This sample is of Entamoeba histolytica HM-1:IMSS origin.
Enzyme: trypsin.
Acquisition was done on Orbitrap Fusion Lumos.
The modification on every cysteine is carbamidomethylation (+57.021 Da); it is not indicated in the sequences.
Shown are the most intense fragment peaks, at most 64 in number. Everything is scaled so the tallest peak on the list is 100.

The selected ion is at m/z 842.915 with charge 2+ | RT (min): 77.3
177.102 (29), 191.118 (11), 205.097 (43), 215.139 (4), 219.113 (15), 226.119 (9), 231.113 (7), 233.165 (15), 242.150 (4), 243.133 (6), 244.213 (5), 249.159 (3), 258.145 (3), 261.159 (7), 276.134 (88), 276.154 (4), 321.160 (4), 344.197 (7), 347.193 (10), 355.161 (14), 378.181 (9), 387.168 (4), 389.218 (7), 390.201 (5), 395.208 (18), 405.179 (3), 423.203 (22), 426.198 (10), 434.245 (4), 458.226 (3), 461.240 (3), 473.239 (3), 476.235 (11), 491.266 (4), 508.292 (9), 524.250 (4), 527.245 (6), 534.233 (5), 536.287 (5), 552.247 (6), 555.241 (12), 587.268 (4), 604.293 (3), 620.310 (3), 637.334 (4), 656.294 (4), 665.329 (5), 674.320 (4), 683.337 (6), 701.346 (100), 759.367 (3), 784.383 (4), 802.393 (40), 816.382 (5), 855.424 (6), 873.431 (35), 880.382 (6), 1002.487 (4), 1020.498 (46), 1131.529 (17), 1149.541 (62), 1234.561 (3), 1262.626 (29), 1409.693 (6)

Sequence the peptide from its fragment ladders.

The precursor's neutral mass is 1683.815 Da, given m/z 842.915 and charge 2+.

y ions, from the C-terminus, starting at water plus a proton (19.018):
y2 276.154: +257.136 = a gap consistent with A + W, or E + K, or R + T
y3 347.193: +71.039 = A
y4 476.235: +129.042 = E
y5 604.293: +128.058 = Q
y6 701.346: +97.053 = P
y7 802.393: +101.047 = T
y8 873.431: +71.038 = A
y9 1020.498: +147.067 = F
y10 1149.541: +129.043 = E
y11 1262.626: +113.085 = L/I
From the last y ion to the intact peptide (MH+): 422.20 = a gap of unknown composition

The b-ion series, read from the N-terminus, with a start of 1.007 (one proton):
b2 205.097: +204.090 = a gap consistent with F + G
b3 276.134: +71.037 = A
b4 423.203: +147.069 = F
b5 536.287: +113.084 = L/I
b6 665.329: +129.042 = E

Partial sequence: [gap 204.090]AFLEFATPQEA[gap 257.136]. Any L could be I.

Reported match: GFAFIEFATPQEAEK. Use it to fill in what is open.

204.090 = GF (calculated 204.090)
257.136 = EK (calculated 257.138)
The whole peptide comes to 1683.814 Da, against 1683.815 measured.

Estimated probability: 99%
Peak identities: 701.346 [y6] | 276.134 [b3] | 1149.541 [y10] | 1020.498 [y9] | 205.097 [b2] | 802.393 [y7] | 873.431 [y8] | 1262.626 [y11] | 177.102 [a2] | 423.203 [b4] | 395.208 [a4] | 1131.529 [y10-H2O] | 233.165 [internal FI-CO] | 219.113 [internal FA] | 355.161 [internal PQE] | 555.241 [internal PQEAE] | 191.118 [internal FA-CO] | 476.235 [y4] | 426.198 [internal PQEA] | 347.193 [y3] | 226.119 [internal PQ] | 508.292 [a5] | 261.159 [internal FI] | 683.337 [y6-H2O] | 243.133 [internal IE] | 855.424 [y8-H2O] | 536.287 [b5] | 665.329 [b6] | 390.201 [internal FIE] | 637.334 [a6] | 1002.487 [y9-H2O] | 784.383 [y7-H2O] | 215.139 [internal IE-CO] | 276.154 [y2] | 587.268 [y5-NH3] | 604.293 [y5] | 458.226 [y4-H2O] | 461.240 [internal AFIE] | 258.145 [y2-H2O]